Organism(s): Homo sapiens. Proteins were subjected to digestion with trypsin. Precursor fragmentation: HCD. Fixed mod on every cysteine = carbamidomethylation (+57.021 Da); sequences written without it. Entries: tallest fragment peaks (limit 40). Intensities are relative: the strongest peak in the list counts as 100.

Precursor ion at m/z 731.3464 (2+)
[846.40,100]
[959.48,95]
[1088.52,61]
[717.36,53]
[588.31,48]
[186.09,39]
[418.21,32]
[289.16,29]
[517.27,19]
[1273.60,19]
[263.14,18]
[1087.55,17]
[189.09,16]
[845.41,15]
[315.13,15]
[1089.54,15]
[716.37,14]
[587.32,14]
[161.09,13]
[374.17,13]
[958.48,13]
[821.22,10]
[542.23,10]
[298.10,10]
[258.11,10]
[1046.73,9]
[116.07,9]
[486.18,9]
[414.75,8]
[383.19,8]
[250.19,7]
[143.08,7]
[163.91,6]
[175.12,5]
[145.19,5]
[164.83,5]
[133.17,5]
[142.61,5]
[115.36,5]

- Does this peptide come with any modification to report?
  Yes (deamidation on Q11).

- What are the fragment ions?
  175.12 y1 +R | 289.16 y2 +N | 418.21 y3 +Q(deam) | 517.27 y4 +V | 588.31 y5 +A | 717.36 y6 +E | 846.40 y7 +E | 959.48 y8 +L | 1088.52 y9 +E | 1273.60 y11 +GQ | 189.09 b2 +ST | 374.17 b4 +GQ | 486.18 b5-NH3 | 161.09 a2 | 186.09 internal GQ | 258.11 internal QE | 315.13 internal GQE

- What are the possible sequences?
  #1 STGQELEEAVQ(deam)NR	probable, 95%
#2 STGQELEEAVQN(deam)R	unlikely, 5%
Too few site-determining ions to place the modification firmly.

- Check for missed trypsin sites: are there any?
  Missed sites: 0.

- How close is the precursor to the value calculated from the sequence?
  theoretical_mz=731.3444; error=+2.7 ppm.